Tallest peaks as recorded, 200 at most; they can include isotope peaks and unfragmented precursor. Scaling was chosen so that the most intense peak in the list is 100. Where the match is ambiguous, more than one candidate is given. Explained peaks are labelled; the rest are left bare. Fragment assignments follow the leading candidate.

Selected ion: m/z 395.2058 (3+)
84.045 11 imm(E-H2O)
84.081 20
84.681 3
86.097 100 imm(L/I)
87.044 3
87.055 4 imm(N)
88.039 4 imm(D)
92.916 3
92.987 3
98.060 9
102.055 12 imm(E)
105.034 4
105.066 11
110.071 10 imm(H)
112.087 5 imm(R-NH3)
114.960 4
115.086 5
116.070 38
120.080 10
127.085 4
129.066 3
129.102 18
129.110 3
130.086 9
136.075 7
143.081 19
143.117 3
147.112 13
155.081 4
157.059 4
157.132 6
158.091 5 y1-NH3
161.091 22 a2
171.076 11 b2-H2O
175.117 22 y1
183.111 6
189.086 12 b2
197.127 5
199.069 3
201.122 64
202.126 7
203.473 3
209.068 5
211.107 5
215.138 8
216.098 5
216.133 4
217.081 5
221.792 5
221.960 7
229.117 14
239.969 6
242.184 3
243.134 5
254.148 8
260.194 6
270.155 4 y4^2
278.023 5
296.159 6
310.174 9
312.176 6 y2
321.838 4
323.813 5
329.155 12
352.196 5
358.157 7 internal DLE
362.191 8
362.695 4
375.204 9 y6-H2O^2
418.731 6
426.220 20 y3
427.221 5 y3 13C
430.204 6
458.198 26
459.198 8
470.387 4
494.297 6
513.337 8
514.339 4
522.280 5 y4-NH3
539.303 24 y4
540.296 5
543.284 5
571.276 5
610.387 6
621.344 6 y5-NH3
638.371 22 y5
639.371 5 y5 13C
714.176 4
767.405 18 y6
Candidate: STDLEVLNHR (firm)
Formula: C49H82N16O18
Backbone bonds with an ion: 7 of 9
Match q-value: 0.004
Organism: Nitrospira moscoviensis
Observed mass: 1182.596 Da
Order not fixed by the main ion series: S1-T2, D3-L4

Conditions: Species: Nitrospira moscoviensis. Experimental condition: run type: fraction series; strain: M-1; genome: NZ_CP011801.1; material: cells; medium: NOB mineral salts medium with nitrite; setting: membrane bioreactor, steady state; extract: soluble protein fraction, high pH reversed-phase fractionated; fraction: high pH fraction 2. Digestion of the proteins employed trypsin. Spectra from Q Exactive.